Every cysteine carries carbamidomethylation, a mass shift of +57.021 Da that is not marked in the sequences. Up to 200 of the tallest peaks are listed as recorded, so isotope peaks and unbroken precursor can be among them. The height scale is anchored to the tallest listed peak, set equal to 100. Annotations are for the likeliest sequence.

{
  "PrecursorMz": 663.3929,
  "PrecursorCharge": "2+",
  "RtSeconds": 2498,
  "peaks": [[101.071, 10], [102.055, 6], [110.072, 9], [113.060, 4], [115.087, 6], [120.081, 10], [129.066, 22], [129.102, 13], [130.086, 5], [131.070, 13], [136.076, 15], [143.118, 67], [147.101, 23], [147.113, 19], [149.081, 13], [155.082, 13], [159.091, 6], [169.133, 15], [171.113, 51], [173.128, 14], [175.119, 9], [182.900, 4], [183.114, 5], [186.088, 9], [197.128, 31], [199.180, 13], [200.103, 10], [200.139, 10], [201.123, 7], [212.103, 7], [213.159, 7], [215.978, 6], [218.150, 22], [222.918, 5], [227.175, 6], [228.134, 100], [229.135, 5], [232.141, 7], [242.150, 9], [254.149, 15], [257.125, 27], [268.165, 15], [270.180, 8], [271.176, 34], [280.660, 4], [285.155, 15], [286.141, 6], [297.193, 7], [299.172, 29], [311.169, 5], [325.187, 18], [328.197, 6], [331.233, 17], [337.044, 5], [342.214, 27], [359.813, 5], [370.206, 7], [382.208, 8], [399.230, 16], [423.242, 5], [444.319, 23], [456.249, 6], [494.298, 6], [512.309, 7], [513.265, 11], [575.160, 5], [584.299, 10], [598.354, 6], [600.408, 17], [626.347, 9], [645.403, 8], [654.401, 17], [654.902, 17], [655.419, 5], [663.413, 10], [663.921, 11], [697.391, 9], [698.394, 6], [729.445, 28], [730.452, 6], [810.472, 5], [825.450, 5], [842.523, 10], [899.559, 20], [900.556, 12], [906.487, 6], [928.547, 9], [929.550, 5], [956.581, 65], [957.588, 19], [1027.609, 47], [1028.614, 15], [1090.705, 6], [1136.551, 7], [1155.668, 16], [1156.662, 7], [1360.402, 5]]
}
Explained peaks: 147.113: y1, 218.150: y2, 331.233: y3, 444.319: y4, 600.408: y6, 729.445: y7, 842.523: y8, 899.559: y9, 956.581: y10, 1027.609: y11, 1155.668: y13, 171.113: b2, 228.134: b3, 299.172: b4, 370.206: b5, 129.102: y1-18, 130.086: y1-17, 201.123: y2-17, 143.118: a2, 200.139: a3, 271.176: a4, 342.214: a5, 101.071: int(GA-28), 129.066: int(GA), 186.088: int(AGG), 199.180: int(II-28), 200.103: int(GAA), 213.159: int(VI), 227.175: int(II), 242.150: int(LGA), 257.125: int(GAAG), 270.180: int(GVI), 286.141: int(EGV), 102.055: imm(E), 229.135: b3 13C, 730.452: y7 13C, 900.556: y9 13C, 957.588: y10 13C, 1028.614: y11 13C, 1156.662: y13 13C
ID: GLGAAGGIEGVIIAK 99%
Modified residues: none; Calculated monoisotopic mass: 1324.7715 Da; Precursor error: -0.2 ppm; Matched intensity: 61%; Cleavages seen: 12 of 14; Neutral mass: 1324.771 Da

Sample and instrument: Cleaved with trypsin. The mass spectrometer used was Q Exactive HF, with HCD as the fragmentation method.